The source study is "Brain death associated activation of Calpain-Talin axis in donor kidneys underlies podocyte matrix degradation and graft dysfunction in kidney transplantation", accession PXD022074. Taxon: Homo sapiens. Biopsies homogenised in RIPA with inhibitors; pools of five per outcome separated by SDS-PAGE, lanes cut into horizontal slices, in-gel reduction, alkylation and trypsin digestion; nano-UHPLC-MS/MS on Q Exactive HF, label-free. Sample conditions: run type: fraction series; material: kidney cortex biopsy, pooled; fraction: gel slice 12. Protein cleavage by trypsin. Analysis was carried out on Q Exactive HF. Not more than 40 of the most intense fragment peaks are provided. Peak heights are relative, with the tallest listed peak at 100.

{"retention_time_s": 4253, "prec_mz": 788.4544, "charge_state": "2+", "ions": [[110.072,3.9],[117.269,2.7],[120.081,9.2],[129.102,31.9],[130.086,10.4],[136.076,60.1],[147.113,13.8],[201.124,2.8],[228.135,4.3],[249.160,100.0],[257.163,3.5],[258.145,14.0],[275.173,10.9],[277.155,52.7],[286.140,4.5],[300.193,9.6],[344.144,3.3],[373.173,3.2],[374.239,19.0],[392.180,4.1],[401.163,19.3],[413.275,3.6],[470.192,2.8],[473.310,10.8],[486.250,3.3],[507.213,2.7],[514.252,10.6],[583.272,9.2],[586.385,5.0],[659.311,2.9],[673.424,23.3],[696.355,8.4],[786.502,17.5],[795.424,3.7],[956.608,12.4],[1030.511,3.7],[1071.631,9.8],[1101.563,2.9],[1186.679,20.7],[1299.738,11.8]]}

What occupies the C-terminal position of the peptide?
Lysine, i.e. K.

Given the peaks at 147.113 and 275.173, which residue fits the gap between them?
Taking the difference yields 128.060, in agreement with glutamine (Q), residue mass 128.059.

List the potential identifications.
#1 IYIDDGLISLVVQK (prob. 99%)

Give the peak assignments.
y1	147.113
y2	275.173
y3	374.239
y4	473.310
y5	586.385
y6	673.424
y7	786.502
y9	956.608
y10	1071.631
y11	1186.679
y12	1299.738
b2	277.155
y1-H2O	129.102
y1-NH3	130.086
y2-H2O	257.163
y2-NH3	258.145
b6-H2O	659.311
a2	249.160
int IS	201.124
int VQ	228.135
int DGL	286.140
int SLV	300.193
int IDD	344.144
int YID	392.180
int IDDG	401.163
int ISLV	413.275
imm Y	136.076

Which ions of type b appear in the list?
b2.

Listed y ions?
y1, y2, y3, y4, y5, y6, y7, y9, y10, y11 and y12.

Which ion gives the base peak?
The signal at m/z 249.160 corresponds to a2, namely the first 2 residues (IY), charge 1+, minus CO.

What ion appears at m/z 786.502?
Ion: y7. m/z: 786.502. Corresponds to the last 7 residues (ISLVVQK), charge 1+.